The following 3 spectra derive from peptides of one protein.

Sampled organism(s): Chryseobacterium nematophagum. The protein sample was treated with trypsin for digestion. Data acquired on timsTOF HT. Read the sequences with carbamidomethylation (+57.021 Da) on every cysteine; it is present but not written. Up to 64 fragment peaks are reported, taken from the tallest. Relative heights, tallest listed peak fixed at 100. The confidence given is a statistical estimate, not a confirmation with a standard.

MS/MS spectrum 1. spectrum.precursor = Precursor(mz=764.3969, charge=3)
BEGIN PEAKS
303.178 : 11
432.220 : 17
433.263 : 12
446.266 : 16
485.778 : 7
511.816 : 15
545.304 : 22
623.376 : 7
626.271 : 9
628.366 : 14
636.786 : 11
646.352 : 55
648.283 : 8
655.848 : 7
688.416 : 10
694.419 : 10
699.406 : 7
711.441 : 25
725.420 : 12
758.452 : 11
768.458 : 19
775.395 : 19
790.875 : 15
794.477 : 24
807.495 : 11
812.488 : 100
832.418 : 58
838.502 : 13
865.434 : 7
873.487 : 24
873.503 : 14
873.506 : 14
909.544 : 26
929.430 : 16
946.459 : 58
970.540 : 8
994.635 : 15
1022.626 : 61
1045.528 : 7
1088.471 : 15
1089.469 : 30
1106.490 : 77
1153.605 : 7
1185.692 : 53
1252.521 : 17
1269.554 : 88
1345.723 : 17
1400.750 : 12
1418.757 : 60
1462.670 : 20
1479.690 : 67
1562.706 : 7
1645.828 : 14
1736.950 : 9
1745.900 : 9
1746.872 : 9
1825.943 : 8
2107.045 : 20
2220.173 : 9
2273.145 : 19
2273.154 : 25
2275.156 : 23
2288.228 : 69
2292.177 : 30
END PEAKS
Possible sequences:
1) LALDKGLTPIYCNGETLEQR | near certain
Fragment annotation:
ion	m/z
b8	812.488
y10	1269.554
y9	1106.490
y12	1479.690
b10	1022.626
y8	946.459
y7	832.418
y5	646.352
b11	1185.692
y9-NH3	1089.469
b9	909.544
b7	711.441
b8-H2O	794.477
y4	545.304
y18	2107.045
y12-NH3	1462.670
y6	775.395
b12	1345.723
y10-NH3	1252.521
y3	432.220
b9-H2O^2	446.266
y8-NH3	929.430
a10	994.635
y13^2	790.875
b10^2	511.816
y9-H2O	1088.471
b15	1645.828
y2	303.178
b7-NH3	694.419
b16	1746.872
y10-H2O^2	626.271
PIYCN internal	648.283
b16-NH3^2	865.434

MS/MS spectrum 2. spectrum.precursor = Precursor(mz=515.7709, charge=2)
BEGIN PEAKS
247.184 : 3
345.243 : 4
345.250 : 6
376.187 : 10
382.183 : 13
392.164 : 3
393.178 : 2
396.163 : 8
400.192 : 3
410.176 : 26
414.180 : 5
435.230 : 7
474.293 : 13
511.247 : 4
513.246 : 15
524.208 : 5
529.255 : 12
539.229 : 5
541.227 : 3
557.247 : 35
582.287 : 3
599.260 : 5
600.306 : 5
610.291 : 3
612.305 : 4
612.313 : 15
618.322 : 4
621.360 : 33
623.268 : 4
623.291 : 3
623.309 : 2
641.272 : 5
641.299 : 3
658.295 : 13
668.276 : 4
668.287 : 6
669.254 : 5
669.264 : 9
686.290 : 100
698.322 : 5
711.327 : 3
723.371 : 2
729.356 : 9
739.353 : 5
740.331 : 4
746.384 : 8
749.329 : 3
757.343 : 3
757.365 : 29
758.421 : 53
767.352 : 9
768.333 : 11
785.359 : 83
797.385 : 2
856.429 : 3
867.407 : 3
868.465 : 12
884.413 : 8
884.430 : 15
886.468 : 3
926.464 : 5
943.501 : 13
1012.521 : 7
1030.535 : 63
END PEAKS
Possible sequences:
1) SGQHFEVVK | near certain
Fragment annotation:
ion	m/z
b6	686.290
b7	785.359
parent	1030.535
y6	758.421
b5	557.247
y5	621.360
a7	757.365
b4	410.176
b8	884.430
HFEV internal	513.246
y4	474.293
a6	658.295
a4	382.183
y8	943.501
a5	529.255
y7-H2O	868.465
b7-NH3	768.333
FEV internal	376.187
b7-H2O	767.352
b6-NH3	669.264
y7-NH3^2	435.230
y3	345.250
HFE internal	414.180
b6-H2O	668.276
a8	856.429
b4-H2O	392.164
b8-NH3	867.407
b7^2	393.178

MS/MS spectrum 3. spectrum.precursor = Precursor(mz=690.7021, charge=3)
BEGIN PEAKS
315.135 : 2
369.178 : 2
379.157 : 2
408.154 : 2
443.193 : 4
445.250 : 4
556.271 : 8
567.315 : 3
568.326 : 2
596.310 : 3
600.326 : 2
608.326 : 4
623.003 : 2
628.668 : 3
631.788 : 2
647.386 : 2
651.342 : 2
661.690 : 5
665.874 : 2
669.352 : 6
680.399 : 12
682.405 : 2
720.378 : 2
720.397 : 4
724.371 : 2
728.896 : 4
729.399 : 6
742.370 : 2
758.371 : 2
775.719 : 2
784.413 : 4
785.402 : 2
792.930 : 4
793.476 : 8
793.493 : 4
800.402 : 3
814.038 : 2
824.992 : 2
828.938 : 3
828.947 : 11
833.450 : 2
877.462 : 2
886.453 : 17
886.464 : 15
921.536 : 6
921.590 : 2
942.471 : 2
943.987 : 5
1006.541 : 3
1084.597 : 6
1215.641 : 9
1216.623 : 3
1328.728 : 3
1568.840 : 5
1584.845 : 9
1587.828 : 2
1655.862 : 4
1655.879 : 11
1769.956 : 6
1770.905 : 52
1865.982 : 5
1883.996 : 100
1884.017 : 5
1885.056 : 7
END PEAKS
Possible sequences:
1) SVIDAQQLMYQLLEYKK | very likely
Fragment annotation:
ion	m/z
y15	1883.996
y14	1770.905
y5	680.399
y13	1655.879
y12	1584.845
y9	1215.641
y6	793.476
y11^2 iso1	729.399
y8	1084.597
y7	921.536
y16^3	661.690
y15-H2O	1865.982
y9^2	608.326
y11^2	728.896
y12-NH3^2	784.413
y12^2	792.930
y15^3	628.668
b6-H2O	596.310
y10	1328.728
y4	567.315
b7-H2O	724.371
b7	742.370
y11-NH3^2	720.378

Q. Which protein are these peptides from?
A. Triosephosphate isomerase (tpiA, A0A3M7L7U7).

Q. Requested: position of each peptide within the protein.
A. SVIDAQQLMYQLLEYKK (15-31), LALDKGLTPIYCNGETLEQR (116-135), SGQHFEVVK (137-145).

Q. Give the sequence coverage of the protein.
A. They cover 18% of the protein, 46 of its 252 residues.